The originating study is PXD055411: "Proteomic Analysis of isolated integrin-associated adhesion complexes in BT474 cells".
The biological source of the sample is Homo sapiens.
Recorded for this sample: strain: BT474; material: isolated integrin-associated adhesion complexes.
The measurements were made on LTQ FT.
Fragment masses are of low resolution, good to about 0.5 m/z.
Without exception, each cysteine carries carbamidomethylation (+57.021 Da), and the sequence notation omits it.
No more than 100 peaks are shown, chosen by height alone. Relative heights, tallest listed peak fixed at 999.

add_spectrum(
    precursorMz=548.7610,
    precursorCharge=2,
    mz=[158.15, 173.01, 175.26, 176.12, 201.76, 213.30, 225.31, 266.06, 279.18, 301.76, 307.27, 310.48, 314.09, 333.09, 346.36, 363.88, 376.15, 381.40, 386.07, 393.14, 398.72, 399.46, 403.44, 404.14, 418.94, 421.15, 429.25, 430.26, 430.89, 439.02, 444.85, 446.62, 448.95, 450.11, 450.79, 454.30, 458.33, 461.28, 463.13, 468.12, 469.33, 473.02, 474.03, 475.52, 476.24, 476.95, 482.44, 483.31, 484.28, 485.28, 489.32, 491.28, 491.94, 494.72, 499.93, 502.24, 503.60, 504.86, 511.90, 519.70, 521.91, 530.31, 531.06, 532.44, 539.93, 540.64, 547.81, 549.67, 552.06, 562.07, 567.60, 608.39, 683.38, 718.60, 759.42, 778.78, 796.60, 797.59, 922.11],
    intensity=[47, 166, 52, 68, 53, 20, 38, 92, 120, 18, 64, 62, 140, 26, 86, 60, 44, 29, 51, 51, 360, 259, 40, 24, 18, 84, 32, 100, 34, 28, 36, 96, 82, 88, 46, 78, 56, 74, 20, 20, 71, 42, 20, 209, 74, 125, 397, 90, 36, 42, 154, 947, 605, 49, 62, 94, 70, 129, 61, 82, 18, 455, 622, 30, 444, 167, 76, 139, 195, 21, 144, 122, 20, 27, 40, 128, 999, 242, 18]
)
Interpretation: DGQP[Oxidation]GHKGER (0.99)
Share of listed intensity explained: 42%
Bond coverage: 6 of 9
Neutral mass: 1095.507 Da
Residues whose order the peaks leave open: P4-G5, K7-E9
Peak annotations:
* 796.60 = y7
* 491.28 = y9^2
* 539.93 = prec-H2O^2
* 482.44 = y9-H2O^2
* 398.72 = y7^2
* 797.59 = y7 13C
* 540.64 = prec-NH3^2
* 173.01 = b2
* 489.32 = y4
* 314.09 = y5^2
* 608.39 = b6
* 175.26 = y1
* 158.15 = y1-NH3